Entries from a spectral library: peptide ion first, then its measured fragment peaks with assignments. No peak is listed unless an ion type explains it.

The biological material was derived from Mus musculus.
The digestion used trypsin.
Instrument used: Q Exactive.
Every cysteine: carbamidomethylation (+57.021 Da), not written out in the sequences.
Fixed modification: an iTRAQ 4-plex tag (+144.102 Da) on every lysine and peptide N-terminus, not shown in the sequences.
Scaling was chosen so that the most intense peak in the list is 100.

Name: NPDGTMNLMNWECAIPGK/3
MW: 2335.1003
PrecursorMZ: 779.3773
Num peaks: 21
102.055 4 imm. E
104.053 6 imm. M
145.109 17 cleaved tag
157.133 4 int AI-CO
159.091 32 imm. W
185.128 6 int AI
223.149 6 y3++
232.076 6 int CA
259.152 11 b1
291.214 39 y1
301.129 8 int NW
345.159 4 int CAI
348.236 21 y2
445.289 100 y3
471.234 6 b3
558.373 5 y4
760.343 14 b6
874.385 26 b7
987.473 16 b8
1232.552 7 b10
1233.550 10 b10 isotope
Chance of being right: 99%

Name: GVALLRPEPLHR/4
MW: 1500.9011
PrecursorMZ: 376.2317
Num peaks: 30
110.071 95 imm. H
112.087 9 imm. R-NH3
145.109 20 cleaved tag
156.593 11 y2++
157.109 9 y1-H2O
158.092 20 y1-NH3
174.134 6 a1
175.119 100 y1
199.108 10 int PE-CO
202.130 20 b1
227.103 8 int PE
251.150 11 int LH
270.193 8 int LR
273.204 21 a2
294.167 11 y2-H2O
295.151 14 y2-NH3
301.199 43 b2
312.178 72 y2
344.242 9 a3
372.237 72 b3
425.262 27 y3
457.326 7 a4
485.321 28 b4
490.804 63 b8++
496.288 7 int LRPE
509.299 7 y8++
522.315 23 y4
598.405 7 b5
737.480 6 b6-NH3
748.410 9 y6
Chance of being right: 99%

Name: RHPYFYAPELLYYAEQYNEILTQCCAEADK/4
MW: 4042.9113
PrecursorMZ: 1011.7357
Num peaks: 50
101.071 10 imm. Q
120.081 13 imm. F
133.043 11 imm. C(cam)
136.076 80 imm. Y
145.108 16 cleaved tag
199.108 10 int PE-CO
226.082 11 int NE-H2O
227.102 32 int PE
230.113 14 int TQ
244.092 16 int NE
278.113 13 int YN
291.214 100 y1
299.137 9 int YY-CO
327.134 13 int YY
329.145 8 int AEQ
340.186 30 int PEL
349.696 11 b4++
357.176 9 int NEI
406.242 26 y2
407.155 10 int YNE
423.230 11 b5++
438.270 14 b2
477.279 47 y3
504.763 12 b6++
540.281 29 b7++
588.305 10 y4-H2O
606.321 31 y4
653.328 74 b9++
677.357 30 y5
698.385 12 b4
709.870 76 b10++
766.413 57 b11++
837.389 30 y6
845.456 16 b5
847.944 13 b12++
848.448 25 b12++ isotope
929.478 11 b13++
964.990 10 b14++
980.521 10 a6
997.416 31 y7
1008.518 19 b6
1051.559 24 a7
1079.554 54 b7
1093.538 9 b16++
1108.451 11 y8-NH3
1226.527 22 y9
1305.649 22 b9
1339.605 9 y10
1418.727 10 b10
1531.820 9 b11
Chance of being right: 99%

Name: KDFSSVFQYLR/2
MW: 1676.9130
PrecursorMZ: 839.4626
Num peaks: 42
101.071 10 imm. Q
120.081 39 imm. F
136.076 43 imm. Y
145.108 19 cleaved tag
158.092 19 y1-NH3
175.119 100 y1
249.159 18 int YL-CO
271.176 19 y2-NH3
276.134 26 int FQ
277.154 9 int YL
288.203 11 y2
418.232 22 b5-H2O++
427.236 25 b5++
434.240 17 y3-NH3
439.197 9 int FQY
451.266 15 y3
467.766 21 b6-H2O++
476.771 25 b6++
532.334 56 b2
550.305 17 b7++
562.299 10 y4-NH3
579.326 13 y4
614.334 23 b8++
651.407 12 a3
679.402 17 b3
709.366 19 y5-NH3
726.393 18 y5
748.425 17 b4-H2O
766.434 10 b4
808.432 19 y6-NH3
825.467 23 y6
835.457 41 b5-H2O
853.467 24 b5
912.494 20 y7
924.540 16 a6
934.525 27 b6-H2O
952.535 30 b6
999.526 32 y8
1099.603 24 b7
1146.595 100 y9
1227.664 21 b8
1261.620 53 y10
Chance of being right: 99%